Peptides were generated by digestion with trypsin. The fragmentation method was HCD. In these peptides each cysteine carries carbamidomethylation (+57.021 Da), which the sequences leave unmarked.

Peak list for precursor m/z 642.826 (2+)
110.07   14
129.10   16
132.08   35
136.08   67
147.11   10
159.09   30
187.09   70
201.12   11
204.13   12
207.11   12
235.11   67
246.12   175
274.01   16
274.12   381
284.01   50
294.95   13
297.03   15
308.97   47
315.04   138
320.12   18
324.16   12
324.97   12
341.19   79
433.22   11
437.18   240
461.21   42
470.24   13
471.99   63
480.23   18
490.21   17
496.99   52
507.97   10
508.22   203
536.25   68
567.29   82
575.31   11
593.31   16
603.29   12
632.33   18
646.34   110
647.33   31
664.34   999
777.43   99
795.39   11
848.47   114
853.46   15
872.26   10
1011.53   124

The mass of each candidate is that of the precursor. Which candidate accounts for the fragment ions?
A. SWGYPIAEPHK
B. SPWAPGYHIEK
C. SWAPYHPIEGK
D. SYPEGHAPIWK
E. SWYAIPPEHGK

Select E (SWYAIPPEHGK).

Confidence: 0.99
Peaks accounted for: 110.07 imm. H, 129.10 y1-H2O, 136.08 imm. Y, 147.11 y1, 159.09 imm. W, 204.13 y2, 207.11 int YA-CO, 235.11 int YA, 246.12 a2, 274.12 b2, 324.16 int PPE, 341.19 y3, 437.18 b3, 461.21 int PPEH, 470.24 y4, 480.23 a4, 490.21 b4-H2O, 508.22 b4, 567.29 y5, 603.29 b5-H2O, 646.34 y6-H2O, 664.34 y6, 777.43 y7, 848.47 y8, 1011.53 y9